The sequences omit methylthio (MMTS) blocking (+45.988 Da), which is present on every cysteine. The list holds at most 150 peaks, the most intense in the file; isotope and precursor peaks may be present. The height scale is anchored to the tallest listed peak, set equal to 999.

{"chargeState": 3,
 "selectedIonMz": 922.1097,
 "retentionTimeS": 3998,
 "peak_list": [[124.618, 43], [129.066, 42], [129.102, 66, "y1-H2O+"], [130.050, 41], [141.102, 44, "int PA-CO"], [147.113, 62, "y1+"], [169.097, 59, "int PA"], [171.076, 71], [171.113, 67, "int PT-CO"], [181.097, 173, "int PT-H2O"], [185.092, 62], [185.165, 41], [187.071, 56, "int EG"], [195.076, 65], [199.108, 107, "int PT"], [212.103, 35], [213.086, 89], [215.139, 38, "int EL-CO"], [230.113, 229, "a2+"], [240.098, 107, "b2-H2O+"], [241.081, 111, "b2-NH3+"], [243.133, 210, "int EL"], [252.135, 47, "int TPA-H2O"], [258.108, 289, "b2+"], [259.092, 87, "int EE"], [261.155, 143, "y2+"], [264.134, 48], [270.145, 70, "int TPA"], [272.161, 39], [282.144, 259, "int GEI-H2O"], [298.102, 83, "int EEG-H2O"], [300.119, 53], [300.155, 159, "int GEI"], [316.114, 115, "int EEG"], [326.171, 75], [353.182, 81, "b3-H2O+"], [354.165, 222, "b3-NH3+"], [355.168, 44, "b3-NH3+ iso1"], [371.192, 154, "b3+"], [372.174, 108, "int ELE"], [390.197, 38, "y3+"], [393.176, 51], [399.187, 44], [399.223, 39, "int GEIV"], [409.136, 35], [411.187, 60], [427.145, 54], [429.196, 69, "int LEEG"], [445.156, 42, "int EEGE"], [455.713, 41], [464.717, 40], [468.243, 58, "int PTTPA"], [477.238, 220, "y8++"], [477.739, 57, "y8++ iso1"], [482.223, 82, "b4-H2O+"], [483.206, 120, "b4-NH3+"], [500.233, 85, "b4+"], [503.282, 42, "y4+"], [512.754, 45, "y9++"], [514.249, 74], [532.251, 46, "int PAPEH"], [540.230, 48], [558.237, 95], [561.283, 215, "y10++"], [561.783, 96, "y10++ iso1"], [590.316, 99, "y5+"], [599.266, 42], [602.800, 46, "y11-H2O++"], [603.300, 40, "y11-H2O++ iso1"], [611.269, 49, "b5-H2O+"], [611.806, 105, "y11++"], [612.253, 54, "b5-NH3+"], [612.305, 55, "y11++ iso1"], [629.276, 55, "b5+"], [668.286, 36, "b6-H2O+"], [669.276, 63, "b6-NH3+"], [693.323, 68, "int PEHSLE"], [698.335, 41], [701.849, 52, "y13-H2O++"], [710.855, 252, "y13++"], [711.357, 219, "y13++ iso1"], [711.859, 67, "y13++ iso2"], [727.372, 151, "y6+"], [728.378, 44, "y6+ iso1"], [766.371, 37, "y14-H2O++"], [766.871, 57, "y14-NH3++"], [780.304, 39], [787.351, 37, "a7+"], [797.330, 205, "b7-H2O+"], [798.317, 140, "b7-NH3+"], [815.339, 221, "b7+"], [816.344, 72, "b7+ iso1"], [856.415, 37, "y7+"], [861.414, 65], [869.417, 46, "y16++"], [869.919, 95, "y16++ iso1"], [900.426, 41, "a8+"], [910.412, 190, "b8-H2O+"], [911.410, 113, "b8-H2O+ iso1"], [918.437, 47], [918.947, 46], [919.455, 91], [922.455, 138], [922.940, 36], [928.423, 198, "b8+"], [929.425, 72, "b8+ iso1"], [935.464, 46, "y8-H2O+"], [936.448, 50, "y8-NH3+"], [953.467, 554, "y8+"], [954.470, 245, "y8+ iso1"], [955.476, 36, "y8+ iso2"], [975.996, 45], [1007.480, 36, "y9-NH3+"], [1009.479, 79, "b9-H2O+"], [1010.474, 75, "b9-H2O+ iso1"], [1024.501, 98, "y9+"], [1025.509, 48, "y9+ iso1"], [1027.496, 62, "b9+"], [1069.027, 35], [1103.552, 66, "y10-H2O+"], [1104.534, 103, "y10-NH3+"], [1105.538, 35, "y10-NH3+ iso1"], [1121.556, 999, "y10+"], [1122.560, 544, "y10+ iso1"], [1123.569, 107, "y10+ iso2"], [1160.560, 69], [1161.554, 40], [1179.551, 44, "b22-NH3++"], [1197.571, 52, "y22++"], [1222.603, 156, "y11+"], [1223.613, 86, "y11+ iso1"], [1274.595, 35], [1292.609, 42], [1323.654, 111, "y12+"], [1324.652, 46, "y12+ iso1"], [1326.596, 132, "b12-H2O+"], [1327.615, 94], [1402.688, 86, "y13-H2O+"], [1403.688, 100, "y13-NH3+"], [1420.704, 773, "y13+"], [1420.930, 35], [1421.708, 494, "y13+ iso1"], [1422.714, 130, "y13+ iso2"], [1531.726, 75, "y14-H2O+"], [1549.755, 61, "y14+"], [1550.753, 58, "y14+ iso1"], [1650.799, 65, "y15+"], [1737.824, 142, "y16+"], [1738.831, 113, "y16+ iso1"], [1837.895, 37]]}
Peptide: QELEEGEIVSTEPTTPAPEHSLENK
Conf.: 0.99
Runners-up: nothing close
Formula: C117H186N30O47 | Cleavages seen: 22 of 24 | Measured neutral mass: 2763.307 Da | Residues the ladder does not order: Q1-E2, G6-E7

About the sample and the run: Species of origin: Marchantia polymorpha. The peptides result from digestion with trypsin. Acquisition details: instrument Orbitrap Exploris 480, fragmentation HCD.